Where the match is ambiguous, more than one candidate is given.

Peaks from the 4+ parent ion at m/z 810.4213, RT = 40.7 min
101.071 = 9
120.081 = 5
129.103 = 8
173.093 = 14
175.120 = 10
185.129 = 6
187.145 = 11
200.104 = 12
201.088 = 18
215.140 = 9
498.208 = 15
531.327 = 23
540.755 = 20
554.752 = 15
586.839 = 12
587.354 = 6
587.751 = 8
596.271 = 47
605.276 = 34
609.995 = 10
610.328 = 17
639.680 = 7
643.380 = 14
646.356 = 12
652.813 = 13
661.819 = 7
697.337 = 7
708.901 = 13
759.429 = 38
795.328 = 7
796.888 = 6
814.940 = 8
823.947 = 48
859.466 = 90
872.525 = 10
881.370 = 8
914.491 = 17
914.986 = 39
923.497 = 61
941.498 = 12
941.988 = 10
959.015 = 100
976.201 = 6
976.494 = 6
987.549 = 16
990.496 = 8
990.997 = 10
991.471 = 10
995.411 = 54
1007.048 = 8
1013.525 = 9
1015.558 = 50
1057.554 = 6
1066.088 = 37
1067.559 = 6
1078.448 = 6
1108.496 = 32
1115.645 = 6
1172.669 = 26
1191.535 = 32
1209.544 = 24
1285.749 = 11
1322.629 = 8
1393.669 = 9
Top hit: AELGEHDENITLAQAETMLGKDLLDKVER
Reliability: 0.99
Alternative assignments: none close
Calculated mass: 3237.6187 Da
Backbone bonds with an ion: 18 of 28
Protein's organism: Nitratidesulfovibrio vulgaris
Observed mass: 3237.656 Da
Stretches of unproven order: A1-E2, L3-E8, E16-T17, K26-E28
Peak annotations:
101.071 imm. Q
173.093 a2
175.120 y1
185.129 int LA
187.145 int IT-CO
200.104 int AQ
201.088 b2
215.140 int IT
498.208 b9²⁺
531.327 y4
554.752 b10²⁺
586.839 y10²⁺
596.271 b11-H2O²⁺
605.276 b11²⁺
639.680 y17³⁺
643.380 y11²⁺
646.356 y5
652.813 b12-H2O²⁺
661.819 b12²⁺
697.337 b13²⁺
708.901 y12²⁺
796.888 b15²⁺
814.940 y14-H2O²⁺
823.947 y14²⁺
859.466 y15²⁺
872.525 y7
881.370 b8
914.491 y16-H2O²⁺
914.986 y16-NH3²⁺
923.497 y16²⁺
959.015 y17²⁺
987.549 y8
995.411 b9
1007.048 y18-NH3²⁺
1013.525 y27³⁺
1015.558 y18²⁺
1066.088 y19²⁺
1108.496 b10
1115.645 y9
1172.669 y10
1191.535 b11-H2O
1209.544 b11
1285.749 y11
1322.629 b12
1393.669 b13

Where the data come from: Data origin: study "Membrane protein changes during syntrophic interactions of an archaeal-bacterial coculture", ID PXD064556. The study covers Nitratidesulfovibrio vulgaris str. Hildenborough and Methanococcus maripaludis S2. Recorded for this sample: material: whole cells; medium: CCMA medium, anaerobic, 37 °C; time: stationary phase. Proteolysis: trypsin. Spectra from Orbitrap Exploris 480, fragmentation method HCD.